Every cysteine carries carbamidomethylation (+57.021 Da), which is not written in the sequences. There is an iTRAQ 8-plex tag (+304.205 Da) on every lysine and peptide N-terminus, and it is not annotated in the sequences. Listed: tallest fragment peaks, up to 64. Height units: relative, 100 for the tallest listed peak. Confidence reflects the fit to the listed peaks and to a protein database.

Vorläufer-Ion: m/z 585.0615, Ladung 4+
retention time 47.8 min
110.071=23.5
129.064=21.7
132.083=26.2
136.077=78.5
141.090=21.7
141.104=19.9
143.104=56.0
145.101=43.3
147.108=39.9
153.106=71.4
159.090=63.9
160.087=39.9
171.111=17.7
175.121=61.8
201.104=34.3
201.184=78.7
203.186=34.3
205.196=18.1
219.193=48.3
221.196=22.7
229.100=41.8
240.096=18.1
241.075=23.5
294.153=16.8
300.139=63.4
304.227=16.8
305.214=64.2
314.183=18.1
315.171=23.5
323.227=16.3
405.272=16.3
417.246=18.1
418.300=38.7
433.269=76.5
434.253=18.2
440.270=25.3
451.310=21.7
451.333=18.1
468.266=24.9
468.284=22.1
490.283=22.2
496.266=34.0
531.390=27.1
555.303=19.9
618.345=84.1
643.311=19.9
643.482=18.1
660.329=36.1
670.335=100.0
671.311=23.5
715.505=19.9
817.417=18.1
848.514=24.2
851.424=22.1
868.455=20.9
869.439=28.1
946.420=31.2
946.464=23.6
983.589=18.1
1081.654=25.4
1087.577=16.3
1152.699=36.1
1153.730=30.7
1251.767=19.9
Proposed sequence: YSDFEWLKNELER (probable)
Mods: only the fixed ones
Molecular formula: C93[13C]14H161N25[15N]2O31
Monoisotopic mass: 2336.2262 Da
Precursor mass error: -4.0 ppm
Explained intensity: 25%
Backbone bonds with an ion: 8 of 12
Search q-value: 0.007
Protein's organism: Mus musculus
Precursor neutral mass: 2336.217 Da
Fragment assignments:
Imm-Y: 136.077
Imm-W: 159.090
y1: 175.121
intact tag: 305.214
y3: 417.246
b1: 468.284
b2: 555.303
y5-NH3: 643.311
y5: 660.329
b3: 670.335
b4: 817.417
b5: 946.464

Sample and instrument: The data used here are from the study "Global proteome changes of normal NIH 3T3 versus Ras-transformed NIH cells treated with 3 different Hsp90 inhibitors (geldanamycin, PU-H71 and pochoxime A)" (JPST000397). Species sampled: Mus musculus. Recorded for this sample: material: cultured fibroblast cells; time: 24 h treatment; medium: DMEM with 10% fetal bovine serum; mixed in run: normal NIH-3T3 and Ras-transformed NIH-3T3 cells treated with vehicle (DMSO), geldanamycin, PU-H71 or pochoxime A. The enzyme used for digestion was trypsin. The instrument in this experiment was TripleTOF 5600.